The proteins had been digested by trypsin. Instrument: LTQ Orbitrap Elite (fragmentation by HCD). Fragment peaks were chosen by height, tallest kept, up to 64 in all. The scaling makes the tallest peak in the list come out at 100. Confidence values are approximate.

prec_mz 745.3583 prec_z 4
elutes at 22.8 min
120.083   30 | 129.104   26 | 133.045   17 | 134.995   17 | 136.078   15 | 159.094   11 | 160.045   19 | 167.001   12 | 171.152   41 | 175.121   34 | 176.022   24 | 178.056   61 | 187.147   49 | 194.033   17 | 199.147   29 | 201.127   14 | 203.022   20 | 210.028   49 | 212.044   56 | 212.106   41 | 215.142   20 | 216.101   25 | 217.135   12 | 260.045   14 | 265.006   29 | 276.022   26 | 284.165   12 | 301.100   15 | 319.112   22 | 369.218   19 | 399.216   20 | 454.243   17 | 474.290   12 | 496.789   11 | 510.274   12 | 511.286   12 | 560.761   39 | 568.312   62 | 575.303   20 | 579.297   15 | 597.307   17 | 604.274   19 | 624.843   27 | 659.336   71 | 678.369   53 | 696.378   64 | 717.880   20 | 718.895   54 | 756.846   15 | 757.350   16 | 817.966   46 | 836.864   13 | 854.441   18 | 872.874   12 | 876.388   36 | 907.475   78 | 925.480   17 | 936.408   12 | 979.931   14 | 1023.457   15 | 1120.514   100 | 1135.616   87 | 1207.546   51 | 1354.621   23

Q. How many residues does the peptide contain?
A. Its length is 28 residues.

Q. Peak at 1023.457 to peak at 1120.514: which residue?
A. The separation is 97.057, consistent with proline (P) at residue mass 97.053.

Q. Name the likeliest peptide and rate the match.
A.
#1 TLSAHSVPNISGAAC(+57.02)SAFSPFGC(+57.02)PYSHR (prob. 90%)

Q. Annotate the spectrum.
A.
| m/z | ion |
|---|---|
| 1120.514 | y(9) |
| 907.475 | b(9) |
| 659.336 | y(5) |
| 696.378 | b(7) |
| 678.369 | b(7)-H2O |
| 1207.546 | y(10) |
| 187.147 | a(2) |
| 212.106 | int. PN |
| 560.761 | y(9) 2+ |
| 876.388 | y(7) |
| 175.121 | y(1) |
| 120.083 | imm(F) |
| 216.101 | int. SGA |
| 1354.621 | y(11) |
| 319.112 | int. AC(+57.02)S |
| 215.142 | b(2) |
| 399.216 | y(3) |
| 604.274 | y(10) 2+ |
| 133.045 | imm(C(cam)) |
| 597.307 | b(6) |
| 454.243 | b(9) 2+ |
| 757.350 | y(13) 2+ isotope |
| 579.297 | b(6)-H2O |
| 1023.457 | y(8) |
| 301.100 | int. AC(+57.02)S-H2O |
| 756.846 | y(13) 2+ |
| 136.078 | imm(Y) |
| 979.931 | y(18) 2+ |
| 201.127 | int. LS |
| 836.864 | y(14) 2+ |
| 936.408 | y(17) 2+ |
| 284.165 | b(3)-H2O |
| 510.274 | b(5) |

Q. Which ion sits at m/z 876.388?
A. m/z 876.388 is labelled y(7), which refers to the last 7 residues (GCPYSHR), charge 1+.

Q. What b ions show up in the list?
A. b2, b5, b6, b7 and b9.

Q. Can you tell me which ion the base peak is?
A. The peak at m/z 1120.514 is the ion y(9), which here means the last 9 residues (PFGCPYSHR), charge 1+.

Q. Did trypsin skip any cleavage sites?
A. Count: 0.